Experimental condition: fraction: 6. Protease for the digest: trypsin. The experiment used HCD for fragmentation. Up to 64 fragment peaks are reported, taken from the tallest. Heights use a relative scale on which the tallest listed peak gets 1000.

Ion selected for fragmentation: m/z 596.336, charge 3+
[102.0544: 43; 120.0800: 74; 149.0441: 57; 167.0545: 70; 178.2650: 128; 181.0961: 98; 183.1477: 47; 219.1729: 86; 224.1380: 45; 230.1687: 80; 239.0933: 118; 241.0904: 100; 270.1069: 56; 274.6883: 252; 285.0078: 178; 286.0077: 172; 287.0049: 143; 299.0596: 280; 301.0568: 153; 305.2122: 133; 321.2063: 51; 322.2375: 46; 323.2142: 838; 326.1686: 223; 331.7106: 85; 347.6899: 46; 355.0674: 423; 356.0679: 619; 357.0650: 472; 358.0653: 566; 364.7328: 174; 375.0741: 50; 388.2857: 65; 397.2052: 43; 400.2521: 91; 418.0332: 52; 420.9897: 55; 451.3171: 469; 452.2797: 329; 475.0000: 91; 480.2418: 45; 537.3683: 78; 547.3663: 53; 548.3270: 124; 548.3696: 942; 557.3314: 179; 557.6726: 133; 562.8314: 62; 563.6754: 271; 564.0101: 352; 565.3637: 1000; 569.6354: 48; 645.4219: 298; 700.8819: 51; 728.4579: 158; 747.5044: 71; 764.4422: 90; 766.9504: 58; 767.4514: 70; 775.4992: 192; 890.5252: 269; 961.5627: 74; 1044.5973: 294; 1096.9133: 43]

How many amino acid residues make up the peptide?
10 amino acid residues.

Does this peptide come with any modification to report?
Yes, the peptide bears a TMTpro tag on the N-terminus, phosphorylation on T7 and a TMTpro tag on K10.

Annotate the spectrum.
y1+ (451.32) | y2+ (548.37) | y2++ (274.69) | y3+ (645.42) | y3++ (323.21) | b1+ (452.28) | b2+ (565.36) | b4+ (775.50) | b5+ (890.53) | b6+ (961.56) | y4-H3PO4+ (728.46) | y4-H3PO4++ (364.73) | y5-H3PO4++ (400.25) | y8-H3PO4++ (562.83) | b7-H3PO4+ (1044.60) | a2+ (537.37) | a4+ (747.50) | precursor-H3PO4+++ (563.68) | int(PLD) (326.17) | int(PLDA) (397.21) | Imm-F (120.08) | cleaved tag (305.21) | precursor-H3PO4+++ iso1 (564.01)

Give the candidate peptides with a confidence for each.
* (+304.21)-FLPLDAT(+79.97)PPK(+304.21) (prob. 99%)

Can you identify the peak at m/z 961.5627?
m/z 961.5627, ion b6+, the first 6 residues (FLPLDA), charge 1+.

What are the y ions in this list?
y1, y2 and y3.

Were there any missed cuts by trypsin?
None were missed.

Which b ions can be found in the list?
b1, b2, b4, b5 and b6.